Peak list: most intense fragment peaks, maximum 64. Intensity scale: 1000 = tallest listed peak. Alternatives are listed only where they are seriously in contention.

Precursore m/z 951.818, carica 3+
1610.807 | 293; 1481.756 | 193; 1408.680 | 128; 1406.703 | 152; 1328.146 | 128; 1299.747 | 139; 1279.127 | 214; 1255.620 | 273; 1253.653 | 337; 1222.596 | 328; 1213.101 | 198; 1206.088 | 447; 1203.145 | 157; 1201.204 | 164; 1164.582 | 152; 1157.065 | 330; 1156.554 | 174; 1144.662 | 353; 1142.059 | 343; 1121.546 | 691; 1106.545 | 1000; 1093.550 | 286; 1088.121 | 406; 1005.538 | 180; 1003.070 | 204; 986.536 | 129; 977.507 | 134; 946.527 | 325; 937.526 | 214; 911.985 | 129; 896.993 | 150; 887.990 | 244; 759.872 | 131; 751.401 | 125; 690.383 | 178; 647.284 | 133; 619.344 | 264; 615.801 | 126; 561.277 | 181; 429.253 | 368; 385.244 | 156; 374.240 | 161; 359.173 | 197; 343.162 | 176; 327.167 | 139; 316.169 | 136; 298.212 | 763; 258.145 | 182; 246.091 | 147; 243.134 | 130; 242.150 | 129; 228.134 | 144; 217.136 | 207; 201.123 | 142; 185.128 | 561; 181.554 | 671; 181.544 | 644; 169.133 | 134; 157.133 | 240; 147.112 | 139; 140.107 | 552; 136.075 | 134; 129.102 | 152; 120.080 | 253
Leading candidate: LALMLNDMELVEDIFTSCKDVVVQK - 90%
Formula: C125H209N29O40S3
Share of listed intensity explained: 31%
Bond coverage: 11 of 24
Stretches of unproven order: L1-A2, N6-E9, L10-V11, D13-I14, F15-T16, S17-V22, V23-Q24
Peak annotations:
* 298.21 = b3
* 185.13 = b2
* 429.25 = b4
* 1253.65 = y11
* 1157.07 = y20 2+ iso1
* 1610.81 = y14
* 120.08 = immonium F
* 157.13 = a2
* 1213.10 = y21 2+
* 359.17 = int(MLN)
* 1481.76 = y13
* 258.15 = y2-NH3
* 1005.54 = y9
* 343.16 = int(LND)
* 1156.55 = y20 2+
* 374.24 = y3
* 129.10 = y1-H2O
* 147.11 = y1
* 316.17 = int(ALM)
* 911.99 = y16 2+

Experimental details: Organisms in this study: Escherichia coli and Homo sapiens. Proteins were digested with trypsin. The mass spectrometer used was Orbitrap Eclipse, with HCD as the fragmentation method.